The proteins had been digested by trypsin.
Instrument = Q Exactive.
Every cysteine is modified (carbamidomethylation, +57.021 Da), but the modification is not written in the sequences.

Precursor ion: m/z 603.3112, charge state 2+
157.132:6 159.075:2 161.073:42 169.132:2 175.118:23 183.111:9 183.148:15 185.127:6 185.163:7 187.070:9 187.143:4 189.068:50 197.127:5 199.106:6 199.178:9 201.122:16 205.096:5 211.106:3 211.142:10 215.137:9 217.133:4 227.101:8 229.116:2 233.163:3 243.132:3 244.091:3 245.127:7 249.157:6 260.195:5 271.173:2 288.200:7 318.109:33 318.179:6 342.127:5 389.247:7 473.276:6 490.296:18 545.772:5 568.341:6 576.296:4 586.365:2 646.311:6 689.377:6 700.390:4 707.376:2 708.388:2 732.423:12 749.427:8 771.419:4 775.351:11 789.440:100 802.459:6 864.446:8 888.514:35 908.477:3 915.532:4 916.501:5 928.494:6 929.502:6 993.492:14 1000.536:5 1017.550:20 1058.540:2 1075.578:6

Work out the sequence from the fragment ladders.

Precursor neutral mass is 1204.608 Da (m/z 603.3112, charge state 2+).

y ions read from the C-terminal end; the starting point is water plus a proton (19.018):
y1 175.118: +156.100 = R
y2 288.200: +113.082 = L/I
y3 389.247: +101.047 = T
y4 490.296: +101.049 = T
y6 732.423: +242.127 = a gap (could be E + L/I, or K + N, in either order)
y7 789.440: +57.017 = G
y8 888.514: +99.074 = V
y9 1017.550: +129.036 = E
From the last y ion up to MH+: 188.07 = a gap (could be G + M, or S + T, in either order)

b series from the N-terminal end, starting value H+ (1.007):
b2 189.068: +188.061 = a gap (could be G + M, or S + T, in either order)
b3 318.109: +129.041 = E

Sequence with mass gaps: [188.061 Da]EVG[242.127 Da]TTLR. Leu and Ile weigh the same, so both are written L.

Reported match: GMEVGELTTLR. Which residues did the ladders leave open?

GM accounts for the 188.061 gap (calc. 188.062).
EL accounts for the 242.127 gap (calc. 242.127).
Its calculated mass is 1204.612 Da, and the precursor gives 1204.608.

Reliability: 99%
Peak annotations:
m/z 159.075: GE-CO internal
m/z 161.073: a2
m/z 175.118: y1
m/z 187.070: GE internal
m/z 187.143: LT-CO internal
m/z 189.068: b2
m/z 197.127: LT-H2O internal
m/z 201.122: EV-CO internal
m/z 211.106: EV-H2O internal
m/z 215.137: LT internal
m/z 229.116: EV internal
m/z 243.132: EL internal
m/z 271.173: y2-NH3
m/z 288.200: y2
m/z 318.109: b3
m/z 389.247: y3
m/z 490.296: y4
m/z 732.423: y6
m/z 789.440: y7
m/z 888.514: y8
m/z 1017.550: y9